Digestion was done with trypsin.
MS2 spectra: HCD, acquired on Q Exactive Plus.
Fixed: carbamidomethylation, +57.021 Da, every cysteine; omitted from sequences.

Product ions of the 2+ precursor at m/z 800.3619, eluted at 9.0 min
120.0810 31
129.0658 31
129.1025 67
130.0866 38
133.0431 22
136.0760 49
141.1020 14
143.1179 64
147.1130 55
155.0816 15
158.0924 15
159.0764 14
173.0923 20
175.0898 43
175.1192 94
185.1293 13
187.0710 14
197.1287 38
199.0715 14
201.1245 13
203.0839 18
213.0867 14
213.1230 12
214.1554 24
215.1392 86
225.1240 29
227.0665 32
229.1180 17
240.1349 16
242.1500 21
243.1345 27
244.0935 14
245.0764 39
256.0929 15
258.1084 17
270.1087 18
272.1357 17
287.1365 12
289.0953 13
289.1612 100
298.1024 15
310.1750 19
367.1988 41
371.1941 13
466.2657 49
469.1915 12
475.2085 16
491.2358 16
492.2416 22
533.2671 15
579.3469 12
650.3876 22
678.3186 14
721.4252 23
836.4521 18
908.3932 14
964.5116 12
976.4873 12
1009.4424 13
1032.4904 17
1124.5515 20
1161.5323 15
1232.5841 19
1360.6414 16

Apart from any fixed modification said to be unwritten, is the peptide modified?
No, none to report.

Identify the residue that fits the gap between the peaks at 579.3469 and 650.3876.
The match is alanine (A): gap 71.0407, residue mass 71.0371.

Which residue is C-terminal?
Lysine (K).

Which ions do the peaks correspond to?
129.1025 y1-18 | 130.0866 y1-17 | 133.0431 Imm-C(cam) | 136.0760 Imm-Y | 147.1130 y1 | 175.0898 a2 | 203.0839 b2 | 244.0935 int. ADG | 258.1084 int. DAA | 310.1750 y2 | 367.1988 y3 | 371.1941 int. DAAI | 466.2657 y4 | 579.3469 y5 | 650.3876 y6 | 721.4252 y7 | 836.4521 y8 | 964.5116 y9 | 1124.5515 y10

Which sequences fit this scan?
  MADGTCQDAAIVGYK	99%

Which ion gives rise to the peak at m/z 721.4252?
For m/z 721.4252, the assignment is y7: the last 7 residues (AAIVGYK), charge 1+.

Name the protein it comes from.
Profilin-1 (PFN1, P07737), residues 12 to 26.

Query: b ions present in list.
b2.